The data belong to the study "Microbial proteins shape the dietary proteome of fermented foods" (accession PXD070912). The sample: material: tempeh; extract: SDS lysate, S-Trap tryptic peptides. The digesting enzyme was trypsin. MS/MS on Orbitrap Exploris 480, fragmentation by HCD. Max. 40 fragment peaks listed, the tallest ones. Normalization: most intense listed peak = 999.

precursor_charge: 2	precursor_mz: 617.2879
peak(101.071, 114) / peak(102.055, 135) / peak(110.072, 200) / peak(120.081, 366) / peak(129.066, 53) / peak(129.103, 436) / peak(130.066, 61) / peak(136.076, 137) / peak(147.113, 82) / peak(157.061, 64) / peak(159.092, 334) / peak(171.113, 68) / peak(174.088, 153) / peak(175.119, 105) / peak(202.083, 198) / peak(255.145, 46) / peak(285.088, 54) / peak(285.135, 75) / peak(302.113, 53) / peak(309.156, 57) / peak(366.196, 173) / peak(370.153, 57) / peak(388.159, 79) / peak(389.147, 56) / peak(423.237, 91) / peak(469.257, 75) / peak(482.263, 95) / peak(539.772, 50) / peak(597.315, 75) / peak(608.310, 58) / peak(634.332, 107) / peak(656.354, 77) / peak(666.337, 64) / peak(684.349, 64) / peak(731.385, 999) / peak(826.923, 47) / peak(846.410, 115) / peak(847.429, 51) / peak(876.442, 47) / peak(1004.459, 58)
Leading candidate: NSWDPPNPHIG (confident)
Formula: C55H76N16O17; Precursor mass error: +3.1 ppm; Matched intensity: 54%; Precursor neutral mass: 1232.561 Da; Specificity: one end was not made by the enzyme; Order taken from the database: N1-S2, P6-N7, P8-G11
Matched peaks: {"423.237": "y4", "634.332": "y6 +PN", "731.385": "y7 +P", "366.196": "y7 2+", "846.410": "y8 +D", "202.083": "b2 +NS", "388.159": "b3 +W", "171.113": "y2-H2O", "309.156": "y6-NH3 2+", "370.153": "b3-H2O", "174.088": "a2", "302.113": "int(WD)", "389.147": "int(SWD)", "656.354": "int(PPNPHI)", "110.072": "H immonium", "159.092": "W immonium"}